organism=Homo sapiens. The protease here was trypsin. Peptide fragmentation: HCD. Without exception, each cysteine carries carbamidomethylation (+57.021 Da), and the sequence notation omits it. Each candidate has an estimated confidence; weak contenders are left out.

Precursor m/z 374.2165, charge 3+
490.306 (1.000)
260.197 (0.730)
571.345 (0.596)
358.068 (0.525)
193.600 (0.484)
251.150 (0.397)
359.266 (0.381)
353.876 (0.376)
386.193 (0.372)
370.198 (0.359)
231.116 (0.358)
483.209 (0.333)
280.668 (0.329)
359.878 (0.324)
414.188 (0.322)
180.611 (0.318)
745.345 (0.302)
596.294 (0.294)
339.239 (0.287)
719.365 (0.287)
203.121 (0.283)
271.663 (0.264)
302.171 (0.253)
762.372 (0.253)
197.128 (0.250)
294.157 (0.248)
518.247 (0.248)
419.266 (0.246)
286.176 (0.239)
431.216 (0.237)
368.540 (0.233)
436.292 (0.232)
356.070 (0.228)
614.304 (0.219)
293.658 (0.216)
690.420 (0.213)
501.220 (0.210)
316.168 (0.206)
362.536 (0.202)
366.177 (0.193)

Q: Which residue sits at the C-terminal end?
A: Residue: lysine (K).

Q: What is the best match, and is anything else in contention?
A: [+43.0058]-HLHSIMVLK, 0.99

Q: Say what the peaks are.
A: y2 at 260.197; b2 at 294.157; b5++ at 316.168; y3 at 359.266; parent-NH3+++ at 368.540; b3 at 431.216; y4 at 490.306; b4 at 518.247; y6 at 690.420; b6 at 762.372

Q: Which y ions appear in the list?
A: y2, y3, y4 and y6.

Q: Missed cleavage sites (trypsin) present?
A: None were missed.

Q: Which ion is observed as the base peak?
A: The peak at m/z 490.306 belongs to y4, i.e. the last 4 residues (MVLK), charge 1+.

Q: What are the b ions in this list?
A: b2, b3, b4, b5 and b6.